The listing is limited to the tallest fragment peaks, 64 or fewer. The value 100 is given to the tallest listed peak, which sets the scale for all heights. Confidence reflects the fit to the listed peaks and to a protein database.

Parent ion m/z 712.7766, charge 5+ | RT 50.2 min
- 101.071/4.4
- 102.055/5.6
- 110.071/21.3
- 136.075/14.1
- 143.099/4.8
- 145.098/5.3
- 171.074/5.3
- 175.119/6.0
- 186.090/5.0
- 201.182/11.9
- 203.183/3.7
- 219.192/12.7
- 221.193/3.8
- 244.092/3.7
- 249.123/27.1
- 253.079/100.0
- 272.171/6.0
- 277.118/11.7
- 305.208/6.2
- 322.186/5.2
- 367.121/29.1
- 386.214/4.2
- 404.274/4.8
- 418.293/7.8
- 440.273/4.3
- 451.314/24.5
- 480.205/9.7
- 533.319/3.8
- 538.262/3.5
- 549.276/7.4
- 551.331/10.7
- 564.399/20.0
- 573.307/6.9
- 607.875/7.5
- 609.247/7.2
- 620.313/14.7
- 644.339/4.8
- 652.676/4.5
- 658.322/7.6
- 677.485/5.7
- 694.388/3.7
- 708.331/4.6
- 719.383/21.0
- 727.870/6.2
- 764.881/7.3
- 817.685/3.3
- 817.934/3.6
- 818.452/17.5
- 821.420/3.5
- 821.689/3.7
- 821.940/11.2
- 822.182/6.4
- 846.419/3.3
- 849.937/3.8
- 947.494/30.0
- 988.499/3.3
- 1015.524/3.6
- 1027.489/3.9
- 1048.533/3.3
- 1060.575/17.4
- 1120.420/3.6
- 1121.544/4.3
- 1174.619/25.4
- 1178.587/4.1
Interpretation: FEPIRDYLQEYHVNLGQNEITADHIIK(itraq8), highly likely, 85%
Modifications: an iTRAQ 8-plex tag on K27; Molecular formula: C154[13C]7H247N42[15N]O48; Error: +1.5 ppm; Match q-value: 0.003; Source protein: Beta-1,3-glucan-binding protein (P81182); Protein's organism: Penaeus vannamei; Order taken from the database: F1-E2, P3-R5, D6-E19, T21-H24
Matched peaks:
- a2, 249.123
- y1, 451.314
- imm H, 110.071
- y2, 564.399
- imm Y, 136.075
- b2, 277.118
- y7(2+), 551.331
- y8(2+), 607.875
- y3, 677.485
- imm E, 102.055
- b5(2+), 322.186
- imm Q, 101.071

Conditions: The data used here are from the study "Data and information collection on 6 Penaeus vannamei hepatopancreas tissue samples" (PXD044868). Biological source: Penaeus vannamei. Recorded for this sample: material: hepatopancreas; treatment: white spot syndrome virus infection; time: 12 h post infection. Digestion was done with trypsin. Spectra from Q Exactive HF.